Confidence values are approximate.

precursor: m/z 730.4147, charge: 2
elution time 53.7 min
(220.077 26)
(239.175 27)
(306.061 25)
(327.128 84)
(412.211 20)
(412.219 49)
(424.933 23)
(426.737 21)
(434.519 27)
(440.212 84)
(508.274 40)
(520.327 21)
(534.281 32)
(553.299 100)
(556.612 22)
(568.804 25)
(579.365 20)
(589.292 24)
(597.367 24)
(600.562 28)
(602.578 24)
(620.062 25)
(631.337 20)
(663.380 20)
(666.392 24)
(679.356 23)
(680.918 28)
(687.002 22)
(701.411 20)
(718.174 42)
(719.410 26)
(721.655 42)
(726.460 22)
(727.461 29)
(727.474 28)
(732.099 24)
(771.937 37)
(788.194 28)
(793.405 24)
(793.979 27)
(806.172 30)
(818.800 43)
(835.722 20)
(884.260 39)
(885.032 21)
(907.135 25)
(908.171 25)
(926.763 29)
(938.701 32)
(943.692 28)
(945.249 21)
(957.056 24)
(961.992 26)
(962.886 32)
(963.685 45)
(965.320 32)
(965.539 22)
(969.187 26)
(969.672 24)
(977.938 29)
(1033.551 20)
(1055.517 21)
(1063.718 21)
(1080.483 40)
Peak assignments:
327.128  b(3) +[-17.0265]-QTN
440.212  b(4) +L
553.299  b(5) +I
666.392  b(6) +L
412.219  a(4)
First choice: [-17.0265]-QTNLILQTFKTVA (0.75)
Measured neutral mass: 1458.815 Da

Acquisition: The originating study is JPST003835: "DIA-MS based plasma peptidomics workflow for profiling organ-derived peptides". Species of origin: Mus musculus. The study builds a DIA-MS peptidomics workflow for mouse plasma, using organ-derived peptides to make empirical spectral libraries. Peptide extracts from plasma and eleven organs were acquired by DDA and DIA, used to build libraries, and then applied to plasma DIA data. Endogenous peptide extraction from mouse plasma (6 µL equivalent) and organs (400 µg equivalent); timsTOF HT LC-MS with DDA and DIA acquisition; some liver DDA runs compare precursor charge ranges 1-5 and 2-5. Peptides analyzed as is, no protease digest. Data acquired on timsTOF HT.